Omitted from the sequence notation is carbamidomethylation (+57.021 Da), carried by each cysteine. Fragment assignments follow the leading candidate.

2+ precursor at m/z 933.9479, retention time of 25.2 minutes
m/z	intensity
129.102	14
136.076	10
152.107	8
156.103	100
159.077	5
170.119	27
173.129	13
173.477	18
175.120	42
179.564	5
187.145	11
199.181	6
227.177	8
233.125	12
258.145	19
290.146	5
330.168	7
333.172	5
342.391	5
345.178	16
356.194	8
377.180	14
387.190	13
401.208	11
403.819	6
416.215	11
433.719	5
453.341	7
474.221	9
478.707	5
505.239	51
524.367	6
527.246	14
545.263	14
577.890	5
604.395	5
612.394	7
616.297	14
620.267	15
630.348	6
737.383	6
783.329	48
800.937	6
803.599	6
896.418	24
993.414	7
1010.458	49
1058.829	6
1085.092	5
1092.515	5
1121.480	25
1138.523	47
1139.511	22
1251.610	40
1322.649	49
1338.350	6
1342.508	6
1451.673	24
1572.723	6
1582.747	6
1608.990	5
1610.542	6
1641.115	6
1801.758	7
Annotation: 175.120 = y1, 290.146 = y2, 377.180 = y3, 505.239 = y4, 620.267 = y5, 783.329 = y6, 896.418 = y7, 1010.458 = y8, 1138.523 = y9, 1251.610 = y10, 1322.649 = y11, 1451.673 = y12, 159.077 = b2, 416.215 = b4, 545.263 = b5, 616.297 = b6, 1121.480 = y9-17, 527.246 = b5-18, 258.145 = GK[Lactyl] internal, 330.168 = K[Lactyl]E internal, 345.178 = SGK[Lactyl] internal, 356.194 = LQN internal, 387.190 = GK[Lactyl]E internal, 401.208 = K[Lactyl]EA internal, 474.221 = SGK[Lactyl]E internal, 136.076 = immonium Y
Potential peptides:
#1 ASGK[Lactyl]EALQNIYDQSDR [0.90]
Mods: lactylation on K4
Elemental formula: C77H123N23O31
Monoisotopic mass: 1865.8755 Da
Cleavages seen: 13 of 15
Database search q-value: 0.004
Protein match: Dihydropyrimidinase-related protein 2 (Dpysl2, A0AAQ4VMY7)
Protein positions: 102-117
Species: Mus musculus
Stretches of unproven order: A1-S2, G3-K4

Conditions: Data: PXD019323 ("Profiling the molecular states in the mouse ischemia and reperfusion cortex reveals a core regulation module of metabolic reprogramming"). This sample is of Mus musculus origin. Proteolytic enzyme: trypsin. The measurements used Q Exactive Plus as the mass spectrometer and HCD for fragmentation.